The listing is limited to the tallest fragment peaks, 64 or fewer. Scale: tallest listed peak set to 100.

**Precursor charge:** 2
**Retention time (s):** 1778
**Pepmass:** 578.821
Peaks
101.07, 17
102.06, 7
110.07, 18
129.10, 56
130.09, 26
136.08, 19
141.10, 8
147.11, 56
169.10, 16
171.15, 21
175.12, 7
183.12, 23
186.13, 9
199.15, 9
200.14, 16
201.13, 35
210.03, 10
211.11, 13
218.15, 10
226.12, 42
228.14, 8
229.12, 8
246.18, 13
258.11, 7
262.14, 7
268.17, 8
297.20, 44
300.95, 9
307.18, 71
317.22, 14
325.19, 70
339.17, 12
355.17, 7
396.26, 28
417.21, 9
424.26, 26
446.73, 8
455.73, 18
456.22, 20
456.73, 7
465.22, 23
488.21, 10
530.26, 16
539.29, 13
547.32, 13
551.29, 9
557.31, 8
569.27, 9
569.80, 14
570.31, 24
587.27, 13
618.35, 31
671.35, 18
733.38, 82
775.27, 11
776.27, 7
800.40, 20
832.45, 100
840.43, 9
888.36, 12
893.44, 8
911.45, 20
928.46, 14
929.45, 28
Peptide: D[Dehydrated]KVVDATEAVK
Match confidence: very likely, 90%
Lower-ranked matches: -
Elemental formula: C50H85N13O18
Calculated monoisotopic mass: 1155.6136 Da
Bonds covered: 8 of 10
Observed mass: 1155.627 Da
Fragment matches: immonium E = 102.06, y1-H2O = 129.10, y1-NH3 = 130.09, y1 = 147.11, int(VV-CO) = 171.15, int(VV) = 199.15, b2 = 226.12, y2 = 246.18, a3 = 297.20, b3-H2O = 307.18, y3 = 317.22, b3 = 325.19, a4 = 396.26, b4 = 424.26, b5 = 539.29, y5 = 547.32, prec-NH3²⁺ = 570.31, y6 = 618.35, y7 = 733.38, y8 = 832.45, b8 = 840.43

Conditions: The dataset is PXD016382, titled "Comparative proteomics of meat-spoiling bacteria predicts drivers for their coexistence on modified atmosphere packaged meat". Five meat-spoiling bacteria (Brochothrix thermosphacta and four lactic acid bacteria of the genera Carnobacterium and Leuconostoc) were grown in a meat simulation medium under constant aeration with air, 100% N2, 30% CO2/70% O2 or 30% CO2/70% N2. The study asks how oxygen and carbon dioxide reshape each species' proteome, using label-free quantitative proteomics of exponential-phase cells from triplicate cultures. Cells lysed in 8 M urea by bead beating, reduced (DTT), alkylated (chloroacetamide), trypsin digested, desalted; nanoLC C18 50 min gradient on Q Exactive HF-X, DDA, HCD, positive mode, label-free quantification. Sample conditions: material: bacterial cells; medium: meat simulation medium; time: exponential growth phase. Proteins were digested with trypsin. Mass spectrometer: Q Exactive HF-X. Fragmentation method: HCD.